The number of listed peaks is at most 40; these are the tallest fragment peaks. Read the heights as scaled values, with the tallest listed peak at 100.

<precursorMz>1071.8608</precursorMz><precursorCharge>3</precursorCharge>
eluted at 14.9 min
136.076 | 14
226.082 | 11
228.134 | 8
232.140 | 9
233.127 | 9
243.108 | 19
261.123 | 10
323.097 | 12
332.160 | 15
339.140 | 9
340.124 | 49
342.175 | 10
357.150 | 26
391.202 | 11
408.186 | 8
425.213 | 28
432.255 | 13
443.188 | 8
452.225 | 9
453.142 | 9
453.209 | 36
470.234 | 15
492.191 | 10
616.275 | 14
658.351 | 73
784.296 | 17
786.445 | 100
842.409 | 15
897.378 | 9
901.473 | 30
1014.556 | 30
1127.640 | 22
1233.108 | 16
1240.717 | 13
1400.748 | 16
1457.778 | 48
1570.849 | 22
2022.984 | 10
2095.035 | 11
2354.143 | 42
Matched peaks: imm. Y (136.076), b2-NH3 (226.082), internal NL (228.134), y2 (232.140), internal PY-CO (233.127), b2 (243.108), internal PY (261.123), internal PYA (332.160), b3-H2O (339.140), b3-NH3 (340.124), internal NNL (342.175), b3 (357.150), y4 (432.255), b4-H2O (452.225), internal C(+57.02)YE (453.142), b4-NH3 (453.209), b4 (470.234), internal PYAC(+57.02) (492.191), b5-NH3 (616.275), y6 (658.351), internal PYAC(+57.02)YE (784.296), y7 (786.445), b7-H2O (842.409), y8 (901.473), y9 (1014.556), y10 (1127.640), y11 (1240.717), y12 (1400.748), y13 (1457.778), y14 (1570.849), y17 (2022.984), y20 (2354.143)
Call: QNNLYVQPYAC(+57.02)YELGC(+57.02)LLLDKPETVGR - very strong
Modified residues: carbamidomethylation on C11 and carbamidomethylation on C16; Elemental formula: C142H221N37O44S2; Calculated monoisotopic mass: 3212.5635 Da; Error: -0.9 ppm; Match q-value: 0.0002; Measured neutral mass: 3212.561 Da; Order not fixed by the main ion series: Q1-N2, Y5-Q7, P8-A10, C11-E13, P22-E23, T24-V25, G26-R27

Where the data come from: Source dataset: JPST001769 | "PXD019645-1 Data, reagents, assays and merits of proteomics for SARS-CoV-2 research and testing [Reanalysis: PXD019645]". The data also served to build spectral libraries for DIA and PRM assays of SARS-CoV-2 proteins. For digestion, trypsin was used. The instrument was Orbitrap Fusion Lumos.